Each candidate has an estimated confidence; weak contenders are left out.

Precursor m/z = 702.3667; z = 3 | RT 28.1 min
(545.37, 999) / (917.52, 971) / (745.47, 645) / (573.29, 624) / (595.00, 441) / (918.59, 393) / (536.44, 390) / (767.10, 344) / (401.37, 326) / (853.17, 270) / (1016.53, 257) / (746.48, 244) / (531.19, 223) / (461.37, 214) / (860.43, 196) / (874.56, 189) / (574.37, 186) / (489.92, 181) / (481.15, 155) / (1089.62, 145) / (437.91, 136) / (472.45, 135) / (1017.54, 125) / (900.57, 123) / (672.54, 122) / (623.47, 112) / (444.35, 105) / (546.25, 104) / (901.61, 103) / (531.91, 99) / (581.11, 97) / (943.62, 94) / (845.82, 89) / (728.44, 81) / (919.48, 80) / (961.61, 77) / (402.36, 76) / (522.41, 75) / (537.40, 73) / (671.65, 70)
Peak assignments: 401.37 (y3); 573.29 (y5); 745.47 (y7); 860.43 (y8); 917.52 (y9); 1016.53 (y10); 461.37 (b1); 874.56 (b5); 437.91 (b5++); 961.61 (b6); 1089.62 (b7); 545.37 (b7++); 595.00 (b8++); 623.47 (b9++); 767.10 (b12++); 853.17 (b14++); 943.62 (b6-H2O); 900.57 (b15-H2O++); 728.44 (b4-H2O or y7-NH3); 402.36 (y3 isotope); 574.37 (y5 isotope); 918.59 (y9 isotope); 1017.54 (y10 isotope)
Match: (itraq8)-RPSTQSQVGDGDGDLIR
Estimated confidence: confident, 99%
Formula: C79[13C]7H145N28[15N]O32
Calculated monoisotopic mass: 2104.0816 Da
Precursor mass error: -1.6 ppm
Bond coverage: 9 of 16
Order not shown by the fragments: P2-Q5, G11-D12, G13-D14, L15-R17

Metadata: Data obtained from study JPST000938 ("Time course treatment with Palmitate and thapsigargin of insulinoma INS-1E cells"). Organism of origin: Rattus rattus. Experimental condition: material: INS-1E insulinoma cells; strain: INS-1E. Protease used: trypsin. Instrument = LTQ Orbitrap Velos; fragmentation = CID. Fragments were measured at unit resolution, so match them within 0.5 m/z.